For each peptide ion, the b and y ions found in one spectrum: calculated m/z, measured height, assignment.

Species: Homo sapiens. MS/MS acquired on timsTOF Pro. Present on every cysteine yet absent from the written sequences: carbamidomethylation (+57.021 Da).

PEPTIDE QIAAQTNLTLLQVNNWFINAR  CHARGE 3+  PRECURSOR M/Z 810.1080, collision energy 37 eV
313.1870 432 b3
360.1990 753 y3
384.2242 790 b4
473.2831 902 y4
512.2827 75 b5
517.7620 395 y8++
567.2961 388 y9++
613.3304 365 b6
620.3515 999 y5
631.3254 485 y10++
806.4308 559 y6
840.4574 388 b8
920.4737 283 y7
941.5051 320 b9
1034.5166 365 y8
1054.5891 224 b10
1133.5851 201 y9
1150.6292 328 y20++
1261.6437 164 y10
1374.7277 522 y11

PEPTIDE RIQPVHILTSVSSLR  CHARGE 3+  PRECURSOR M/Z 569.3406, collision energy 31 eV
270.1924 153 b2
288.2030 43 y2
297.6897 43 b5++
366.2192 999 b6++
375.2350 41 y3
398.2510 243 b3
422.7612 189 b7++
462.2671 155 y4
479.3033 94 b8++
488.2953 143 y9++
495.3038 43 b4
529.8271 109 b9++
556.8248 90 y10++
561.3355 233 y5
573.3431 119 b10++
594.3722 407 b5
622.8773 150 b11++
648.3675 218 y6
654.8853 92 y12++
731.4311 461 b6
749.4152 574 y7
844.5152 80 b7
862.4993 260 y8
957.5992 75 b8
975.5833 153 y9
1112.6422 121 y10
1211.7107 22 y11

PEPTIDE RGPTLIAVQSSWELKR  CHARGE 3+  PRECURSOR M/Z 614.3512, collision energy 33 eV
319.7029 543 b6++
366.2136 521 y5++
404.7556 673 b8++
409.7296 311 y6++
412.2303 94 b4
416.2980 94 y3
453.2456 492 y7++
517.2749 391 y8++
525.3143 999 b5
545.3406 297 y4
638.3984 637 b6
658.8697 391 y11++
709.4355 652 b7
715.4117 326 y12++
731.4199 297 y5
765.9355 977 y13++
808.5040 818 b8
818.4519 174 y6
905.4839 652 y7
1033.5425 731 y8
1110.6266 152 b11
1132.6110 348 y9

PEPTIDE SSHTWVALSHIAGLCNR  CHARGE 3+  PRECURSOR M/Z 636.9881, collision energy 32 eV
312.1302 372 b3
385.1850 169 b7++
413.1779 179 b4
449.1925 156 y3
470.7427 236 y8++
514.2587 173 y9++
553.7725 309 b10++
562.2766 156 y4
570.8008 193 y10++
599.2573 239 b5
606.3193 242 y11++
610.3146 229 b11++
619.2980 289 y5
655.8535 209 y12++
674.3439 285 b13++
690.3351 999 y6
698.3256 183 b6
748.8932 282 y13++
769.3628 212 b7
799.4170 319 y14++
803.4193 607 y7
867.9465 229 y15++
882.4468 133 b8
940.4781 100 y8
969.4789 66 b9
1027.5101 159 y9
1211.6313 176 y11

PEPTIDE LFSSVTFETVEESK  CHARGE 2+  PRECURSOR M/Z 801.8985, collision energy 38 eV
261.1598 764 b2
348.1918 999 b3
363.1874 392 y3
492.2300 568 y4
534.2922 725 b5
635.3399 284 b6
692.3461 627 y6
782.4083 460 b7
821.3887 490 y7
968.4571 519 y8
1012.4986 235 b9
1069.5048 255 y9
1168.5732 960 y10
1255.6052 500 y11
1342.6372 519 y12
1489.7057 646 y13

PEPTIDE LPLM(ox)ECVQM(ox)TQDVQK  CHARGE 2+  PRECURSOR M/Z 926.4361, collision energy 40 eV
211.1441 958 b2
275.1714 364 y2
324.2282 624 b3
374.2398 999 y3
471.2636 458 b4
489.2668 437 y4
600.3062 552 b5
617.3253 291 y5
718.3730 853 y6
760.3368 385 b6
859.4052 937 b7
865.4084 104 y7
987.4638 208 b8
993.4670 801 y8
1092.5354 448 y9
1134.4991 125 b9
1235.5469 375 b10
1252.5660 677 y10
1363.6055 479 b11
1381.6086 104 y11
1478.6324 239 b12
1528.6440 343 y12